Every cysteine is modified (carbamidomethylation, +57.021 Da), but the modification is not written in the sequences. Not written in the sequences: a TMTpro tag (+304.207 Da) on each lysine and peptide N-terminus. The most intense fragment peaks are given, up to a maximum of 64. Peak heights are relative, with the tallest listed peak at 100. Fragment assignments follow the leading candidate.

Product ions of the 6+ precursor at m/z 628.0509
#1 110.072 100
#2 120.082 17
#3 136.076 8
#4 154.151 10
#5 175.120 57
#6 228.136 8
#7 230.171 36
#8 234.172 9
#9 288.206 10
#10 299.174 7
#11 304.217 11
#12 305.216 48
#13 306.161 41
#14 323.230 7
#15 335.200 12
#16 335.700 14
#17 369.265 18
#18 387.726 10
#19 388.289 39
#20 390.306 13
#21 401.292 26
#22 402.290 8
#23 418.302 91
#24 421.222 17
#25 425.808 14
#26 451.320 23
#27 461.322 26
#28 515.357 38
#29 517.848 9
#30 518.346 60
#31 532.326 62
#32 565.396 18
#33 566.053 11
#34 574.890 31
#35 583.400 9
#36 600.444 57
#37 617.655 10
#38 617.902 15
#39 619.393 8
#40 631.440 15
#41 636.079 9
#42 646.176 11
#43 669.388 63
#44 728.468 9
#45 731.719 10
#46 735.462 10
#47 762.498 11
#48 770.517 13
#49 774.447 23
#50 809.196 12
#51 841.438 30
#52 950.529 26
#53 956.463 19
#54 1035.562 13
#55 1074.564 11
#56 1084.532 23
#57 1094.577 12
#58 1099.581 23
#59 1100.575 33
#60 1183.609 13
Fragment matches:
175.12: y1+ +R
288.21: y2+ +I
401.29: y3+ +I
532.33: y4+ +M
669.39: y5+ +H
335.20: y5++
841.44: y7+ +GD
421.22: y7++
956.46: y8+ +D
1084.53: y9+ +Q
1183.61: y10+ +V
1035.56: y15++
369.27: b1++ +K
425.81: b2++ +I
461.32: b3++ +A
518.35: b4++ +N
574.89: b5++ +L
631.44: b6++ +L
565.40: b7+++ +K
636.08: b9+++ +PD
228.14: int(NL)
299.17: int(IAN)
110.07: H immonium
305.22: tag ion
Candidates, best first:
1. KIANLLKPDKEIVQDGDHMIIR (confident, 99%)
Elemental formula: C144[13C]28H292N36[15N]8O45S; Calculated monoisotopic mass: 3762.2336 Da; Error: +7.5 ppm; Share of listed intensity explained: 50%; Cleavages seen: 17 of 21; Protein: Retinol-binding protein 1 (Rbp1, Q00915); Protein positions: 32-53

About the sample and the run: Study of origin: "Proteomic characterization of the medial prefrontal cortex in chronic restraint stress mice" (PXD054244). The sample was obtained from Mus musculus. Sample conditions: material: medial prefrontal cortex. The digesting enzyme was trypsin. Which instrument? Orbitrap Fusion Lumos.